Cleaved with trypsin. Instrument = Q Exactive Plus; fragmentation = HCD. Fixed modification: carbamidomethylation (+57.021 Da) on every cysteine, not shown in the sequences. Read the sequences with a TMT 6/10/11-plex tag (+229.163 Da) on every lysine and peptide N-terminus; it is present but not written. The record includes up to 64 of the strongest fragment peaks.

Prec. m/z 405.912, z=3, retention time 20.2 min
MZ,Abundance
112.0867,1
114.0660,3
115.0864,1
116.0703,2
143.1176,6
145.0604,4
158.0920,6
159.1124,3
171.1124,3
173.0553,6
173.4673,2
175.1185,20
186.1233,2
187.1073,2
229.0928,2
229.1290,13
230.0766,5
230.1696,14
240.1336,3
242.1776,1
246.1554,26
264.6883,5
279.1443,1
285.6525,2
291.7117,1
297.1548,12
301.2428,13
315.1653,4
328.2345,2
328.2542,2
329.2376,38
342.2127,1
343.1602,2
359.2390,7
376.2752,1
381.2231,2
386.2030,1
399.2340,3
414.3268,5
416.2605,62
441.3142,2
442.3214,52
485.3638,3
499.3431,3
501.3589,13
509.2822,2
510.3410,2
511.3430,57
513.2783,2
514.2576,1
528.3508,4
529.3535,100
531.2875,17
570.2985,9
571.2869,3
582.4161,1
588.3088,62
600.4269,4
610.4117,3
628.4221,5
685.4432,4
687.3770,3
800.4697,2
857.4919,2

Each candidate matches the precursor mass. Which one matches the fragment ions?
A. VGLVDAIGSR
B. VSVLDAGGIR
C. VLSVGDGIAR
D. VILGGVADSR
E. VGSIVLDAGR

C; VLSVGDGIAR. The counts of b and y ions that match are 3 for A, 5 for B, 14 for C, 3 for D and 4 for E.

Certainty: 99%
Explained peaks:
| m/z | ion |
|---|---|
| 175.1185 | y1 |
| 246.1554 | y2 |
| 359.2390 | y3 |
| 416.2605 | y4 |
| 531.2875 | y5 |
| 588.3088 | y6 |
| 687.3770 | y7 |
| 329.2376 | b1 |
| 442.3214 | b2 |
| 529.3535 | b3 |
| 628.4221 | b4 |
| 685.4432 | b5 |
| 800.4697 | b6 |
| 857.4919 | b7 |
| 158.0920 | y1-NH3 |
| 229.1290 | y2-NH3 |
| 342.2127 | y3-NH3 |
| 399.2340 | y4-NH3 |
| 513.2783 | y5-H2O |
| 514.2576 | y5-NH3 |
| 570.2985 | y6-H2O |
| 571.2869 | y6-NH3 |
| 285.6525 | y6-H2O^2 |
| 511.3430 | b3-H2O |
| 610.4117 | b4-H2O |
| 301.2428 | a1 |
| 414.3268 | a2 |
| 501.3589 | a3 |
| 600.4269 | a4 |
| 143.1176 | int(GI-CO) |
| 145.0604 | int(GD-CO) |
| 159.1124 | int(SV-CO) |
| 171.1124 | int(GI) |
| 173.0553 | int(GD) |
| 187.1073 | int(SV) |
| 230.0766 | int(GDG) |
| 343.1602 | int(GDGI) |
| 112.0867 | imm(R-NH3) |
| 230.1696 | whole tag |